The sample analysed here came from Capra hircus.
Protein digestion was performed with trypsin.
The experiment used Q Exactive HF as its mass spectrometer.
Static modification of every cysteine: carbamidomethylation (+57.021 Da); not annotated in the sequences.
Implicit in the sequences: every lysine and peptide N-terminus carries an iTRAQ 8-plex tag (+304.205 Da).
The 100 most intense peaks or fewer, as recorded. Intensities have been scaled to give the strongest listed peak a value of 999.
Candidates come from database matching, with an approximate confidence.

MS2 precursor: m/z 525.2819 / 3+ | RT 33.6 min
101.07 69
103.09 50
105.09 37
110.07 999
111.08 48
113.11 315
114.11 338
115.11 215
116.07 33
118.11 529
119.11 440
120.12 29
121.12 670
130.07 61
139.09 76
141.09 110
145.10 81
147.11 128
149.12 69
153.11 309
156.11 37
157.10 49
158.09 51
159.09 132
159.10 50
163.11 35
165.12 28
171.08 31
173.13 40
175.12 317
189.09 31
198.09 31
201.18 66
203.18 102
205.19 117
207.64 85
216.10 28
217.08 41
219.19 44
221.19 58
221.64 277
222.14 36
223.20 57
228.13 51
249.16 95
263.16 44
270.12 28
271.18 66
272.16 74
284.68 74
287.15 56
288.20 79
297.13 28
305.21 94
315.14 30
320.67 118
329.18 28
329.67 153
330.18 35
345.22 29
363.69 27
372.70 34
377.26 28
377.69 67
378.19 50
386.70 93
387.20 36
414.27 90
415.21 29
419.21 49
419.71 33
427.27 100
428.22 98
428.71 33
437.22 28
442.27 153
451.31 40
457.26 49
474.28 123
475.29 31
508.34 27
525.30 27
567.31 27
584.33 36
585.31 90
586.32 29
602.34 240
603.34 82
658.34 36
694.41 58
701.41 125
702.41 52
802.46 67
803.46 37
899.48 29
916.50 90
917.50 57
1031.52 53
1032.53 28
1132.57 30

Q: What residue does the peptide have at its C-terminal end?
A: That is arginine (R).

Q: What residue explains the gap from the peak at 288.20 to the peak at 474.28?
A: With a residue mass of 186.08, tryptophan (W) matches the gap of 186.08.

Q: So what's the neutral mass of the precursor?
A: 1572.824 Da, from (m/z − 1.00728) × 3.

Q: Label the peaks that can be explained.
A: 175.12 (y1+ +R) | 288.20 (y2+ +L) | 474.28 (y3+ +W) | 602.34 (y4+ +Q) | 701.41 (y5+ +V) | 802.46 (y6+ +T) | 916.50 (y7+ +N) | 1031.52 (y8+ +D) | 1132.57 (y9+ +T) | 442.27 (b1+ +H) | 221.64 (b1++) | 272.16 (b2++ +T) | 658.34 (b3+ +D) | 329.67 (b3++) | 386.70 (b4++ +N) | 437.22 (b5++ +T) | 158.09 (y1-NH3+) | 271.18 (y2-NH3+) | 457.26 (y3-NH3+) | 585.31 (y4-NH3+) | 899.48 (y7-NH3+) | 263.16 (b2-H2O++) | 320.67 (b3-H2O++) | 377.69 (b4-H2O++) | 378.19 (b4-NH3++) | 428.22 (b5-H2O++) | 414.27 (a1+) | 189.09 (int TD-CO) | 198.09 (int NT-H2O) | 216.10 (int NT) | 217.08 (int TD) | 228.13 (int VQ) | 287.15 (int QW-CO) | 315.14 (int QW) | 329.18 (int TVQ) | 101.07 (Imm-Q) | 110.07 (Imm-H) | 159.09 (Imm-W) | 113.11 (reporter) | 114.11 (reporter) | 115.11 (reporter) | 118.11 (reporter) | 119.11 (reporter) | 120.12 (reporter) | 121.12 (reporter) | 111.08 (Imm-H 13C) | 222.14 (b1++ 13C) | 330.18 (b3++ 13C) | 387.20 (b4++ 13C) | 428.71 (b5-H2O++ 13C) | 475.29 (y3+ 13C) | 586.32 (y4-NH3+ 13C) | 603.34 (y4+ 13C) | 702.41 (y5+ 13C) | 803.46 (y6+ 13C) | 917.50 (y7+ 13C) | 1032.53 (y8+ 13C)

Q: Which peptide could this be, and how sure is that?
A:
- HTDNTVQWLR 99%

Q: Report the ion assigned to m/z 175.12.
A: m/z 175.12 represents y1+, namely the last residue (R), charge 1+.